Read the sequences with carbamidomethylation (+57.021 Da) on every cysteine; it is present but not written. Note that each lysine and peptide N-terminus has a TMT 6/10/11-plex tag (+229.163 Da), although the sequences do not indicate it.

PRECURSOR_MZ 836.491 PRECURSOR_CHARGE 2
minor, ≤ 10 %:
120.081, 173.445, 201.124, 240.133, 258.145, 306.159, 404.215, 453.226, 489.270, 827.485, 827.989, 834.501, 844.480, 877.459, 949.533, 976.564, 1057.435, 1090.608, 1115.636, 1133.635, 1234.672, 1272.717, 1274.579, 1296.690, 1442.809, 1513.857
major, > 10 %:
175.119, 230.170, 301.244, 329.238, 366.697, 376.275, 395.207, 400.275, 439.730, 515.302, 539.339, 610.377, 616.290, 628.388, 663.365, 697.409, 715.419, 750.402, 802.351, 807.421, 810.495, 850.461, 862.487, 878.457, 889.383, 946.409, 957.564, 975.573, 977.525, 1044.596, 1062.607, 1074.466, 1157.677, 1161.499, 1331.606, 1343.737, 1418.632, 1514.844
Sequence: VADLSFLSAYK
Match confidence: 0.75
Alternatives: VADISFLSAYK (prob. 0.25)
Observed mass: 1670.967 Da
Interpreted peaks under the best match: b(3) = 515.302, whole tag = 230.170, y(4) = 697.409, y(7) = 1044.596, y(1) = 376.275, b(1) = 329.238, y(8) = 1157.677, y(2) = 539.339, b(7) = 975.573, b(5) = 715.419, a(1) = 301.244, b(6) = 862.487, b(4) = 628.388, y(5) = 810.495, y(10) = 1343.737, b(2) = 400.275, y(6) = 957.564, y(3) = 610.377, b(8) = 1062.607, y(10)-H2O++ = 663.365, precursor-NH3++ = 827.989, precursor-H2O++ = 827.485, b(6)-H2O = 844.480, b(9)-H2O = 1115.636, y(9) = 1272.717, b(9) = 1133.635, immonium F = 120.081, b(10) = 1296.690

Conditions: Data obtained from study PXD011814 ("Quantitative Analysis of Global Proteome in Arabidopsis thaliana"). Biological source: Arabidopsis thaliana. Conditions of this sample: material: seedling. Proteolytic enzyme: trypsin. The fragmentation method was HCD, and the measurements were made on Q Exactive.